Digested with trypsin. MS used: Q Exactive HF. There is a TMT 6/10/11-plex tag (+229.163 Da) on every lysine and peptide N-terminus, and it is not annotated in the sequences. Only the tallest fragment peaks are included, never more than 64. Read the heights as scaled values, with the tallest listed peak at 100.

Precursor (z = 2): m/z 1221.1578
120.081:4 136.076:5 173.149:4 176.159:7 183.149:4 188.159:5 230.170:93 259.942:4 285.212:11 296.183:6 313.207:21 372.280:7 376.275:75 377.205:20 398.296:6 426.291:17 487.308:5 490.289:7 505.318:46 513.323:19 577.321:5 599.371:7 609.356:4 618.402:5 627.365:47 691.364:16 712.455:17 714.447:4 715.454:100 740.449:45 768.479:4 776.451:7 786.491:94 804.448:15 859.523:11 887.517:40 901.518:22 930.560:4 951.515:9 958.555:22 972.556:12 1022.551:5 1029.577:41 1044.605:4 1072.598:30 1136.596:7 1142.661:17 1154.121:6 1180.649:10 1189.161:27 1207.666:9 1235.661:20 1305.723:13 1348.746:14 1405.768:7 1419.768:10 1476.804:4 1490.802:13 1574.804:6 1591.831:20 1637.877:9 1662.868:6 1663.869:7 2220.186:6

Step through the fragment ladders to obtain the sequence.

Precursor neutral mass is 2440.301 Da (m/z 1221.1578, charge state 2+).

The y series goes from the C-terminus, and its starting value is water plus a proton (19.018):
y1 376.275: +357.257 = K(+229.16)
y2 505.318: +129.043 = E
y3 618.402: +113.084 = L/I
y4 715.454: +97.052 = P
y5 786.491: +71.037 = A
y6 901.518: +115.027 = D
y7 972.556: +71.038 = A
y8 1029.577: +57.021 = G
y9 1142.661: +113.084 = L/I
y10 1305.723: +163.062 = Y
y11 1419.768: +114.045 = N
y12 1490.802: +71.034 = A
y13 1637.877: +147.075 = F
From: last y ion; to: whole peptide (MH+); difference: 803.43 = an unresolved gap

b ladder as read from the N-terminus, with a proton (1.007) as the base:
b1 377.205: +376.198 = M(+15.99) with the terminal +229.16
b2 490.289: +113.084 = L/I
b3 577.321: +87.032 = S
b4 691.364: +114.043 = N
b5 804.448: +113.084 = L/I
b6 951.515: +147.067 = F
b7 1022.551: +71.036 = A
b8 1136.596: +114.045 = N

The spectrum matches M[Oxidation]LSNLFANYLGADAPIEK, whose calculated mass is 2440.308 Da. Note that the steps do not separate L from I.

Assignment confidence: high
Assigned peaks: y1 (376.275), y2 (505.318), y3 (618.402), y4 (715.454), y5 (786.491), y6 (901.518), y7 (972.556), y8 (1029.577), y9 (1142.661), y10 (1305.723), y11 (1419.768), y12 (1490.802), y13 (1637.877), b1 (377.205), b2 (490.289), b3 (577.321), b4 (691.364), b5 (804.448), b6 (951.515), b7 (1022.551), b8 (1136.596), y2-18 (487.308), y5-18 (768.479), b2-64 (426.291), b3-64 (513.323), b4-64 (627.365), b5-64 (740.449), b6-64 (887.517), b7-64 (958.555), b8-64 (1072.598), b9-64 (1235.661), b10-64 (1348.746), b11-64 (1405.768), b12-64 (1476.804), b13-64 (1591.831), b14-64 (1662.868), a5 (776.451), parent-64^2 (1189.161), imm. F (120.081), imm. Y (136.076), cleaved tag (230.170), b14-64 M+1 (1663.869)